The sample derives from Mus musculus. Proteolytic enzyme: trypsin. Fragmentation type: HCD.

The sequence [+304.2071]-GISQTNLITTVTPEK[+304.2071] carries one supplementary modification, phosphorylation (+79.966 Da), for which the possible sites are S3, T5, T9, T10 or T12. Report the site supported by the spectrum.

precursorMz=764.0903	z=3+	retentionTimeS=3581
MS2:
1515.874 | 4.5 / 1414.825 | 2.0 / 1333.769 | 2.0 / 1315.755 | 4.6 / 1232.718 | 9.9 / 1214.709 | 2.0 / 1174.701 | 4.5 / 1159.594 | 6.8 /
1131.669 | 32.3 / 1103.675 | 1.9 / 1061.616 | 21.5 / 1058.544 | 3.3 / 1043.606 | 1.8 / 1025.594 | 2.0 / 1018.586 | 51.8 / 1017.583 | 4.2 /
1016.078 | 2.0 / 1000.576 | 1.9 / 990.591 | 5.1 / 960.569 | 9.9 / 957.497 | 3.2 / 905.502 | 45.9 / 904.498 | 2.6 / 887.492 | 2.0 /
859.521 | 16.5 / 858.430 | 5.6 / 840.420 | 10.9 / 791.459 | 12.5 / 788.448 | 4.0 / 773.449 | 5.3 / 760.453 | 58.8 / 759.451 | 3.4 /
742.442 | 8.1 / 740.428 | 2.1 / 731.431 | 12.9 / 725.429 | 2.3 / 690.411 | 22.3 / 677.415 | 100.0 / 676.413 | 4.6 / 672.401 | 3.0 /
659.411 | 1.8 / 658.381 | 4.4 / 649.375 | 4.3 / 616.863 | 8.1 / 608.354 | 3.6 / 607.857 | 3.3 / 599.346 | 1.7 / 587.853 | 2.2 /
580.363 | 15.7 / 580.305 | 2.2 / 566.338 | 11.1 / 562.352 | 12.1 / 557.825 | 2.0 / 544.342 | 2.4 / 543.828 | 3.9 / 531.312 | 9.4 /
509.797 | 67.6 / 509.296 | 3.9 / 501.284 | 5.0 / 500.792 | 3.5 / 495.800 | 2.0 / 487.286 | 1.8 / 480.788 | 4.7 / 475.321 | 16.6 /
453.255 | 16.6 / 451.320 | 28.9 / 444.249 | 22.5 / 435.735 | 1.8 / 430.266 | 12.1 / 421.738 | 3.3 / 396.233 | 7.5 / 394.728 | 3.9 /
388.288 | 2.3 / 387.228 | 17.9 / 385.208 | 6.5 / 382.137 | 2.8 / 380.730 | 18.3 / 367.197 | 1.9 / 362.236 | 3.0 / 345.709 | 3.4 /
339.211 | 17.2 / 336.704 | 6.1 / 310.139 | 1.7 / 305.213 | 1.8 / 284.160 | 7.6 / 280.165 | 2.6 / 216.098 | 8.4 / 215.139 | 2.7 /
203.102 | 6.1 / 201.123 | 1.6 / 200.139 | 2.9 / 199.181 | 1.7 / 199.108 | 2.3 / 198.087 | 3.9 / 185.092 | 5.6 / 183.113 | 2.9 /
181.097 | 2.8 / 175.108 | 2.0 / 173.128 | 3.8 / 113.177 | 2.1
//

The ions y4 at 858.430, y5 at 957.497 and b10 at 1333.769 fit T12 and not T10. Fits T12, not T9: y4 at 858.430, y6 at 1058.544 and b9 at 1232.718. A fit to b6 at 905.502, b7 at 1018.586 and b8 at 1131.669 is obtained with T12 and not with T5. The site is T12: [+304.2071]-GISQTNLITTVT[+79.9663]PEK[+304.2071].

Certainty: secure, 99%
Assignments:
173.128	IS-CO internal
175.108	TT-CO internal
183.113	IS-H2O internal
185.092	TT-H2O internal
198.087	SQ-H2O internal
201.123	IS internal
203.102	TT internal
215.139	IT internal
216.098	SQ internal
305.213	whole tag
339.211	y3^2
362.236	b1
380.730	y4-H3PO4^2
382.137	TVT[+79.9663] internal
430.266	y5-H3PO4^2
451.320	y1
475.321	b2
480.788	y6-H3PO4^2
531.312	y7-H3PO4^2
544.342	b3-H2O
562.352	b3
580.305	y7^2
580.363	y2
587.853	y8-H3PO4^2
659.411	y3-H2O
672.401	b4-H2O
677.415	y3
690.411	b4
731.431	prec-H3PO4^3
760.453	y4-H3PO4
773.449	b5-H2O
791.459	b5
840.420	y4-H2O
858.430	y4
859.521	y5-H3PO4
887.492	b6-H2O
905.502	b6
957.497	y5
960.569	y6-H3PO4
990.591	a7
1000.576	b7-H2O
1018.586	b7
1058.544	y6
1061.616	y7-H3PO4
1103.675	a8
1131.669	b8
1159.594	y7
1174.701	y8-H3PO4
1214.709	b9-H2O
1232.718	b9
1315.755	b10-H2O
1333.769	b10
1414.825	b11-H2O
1515.874	b12-H3PO4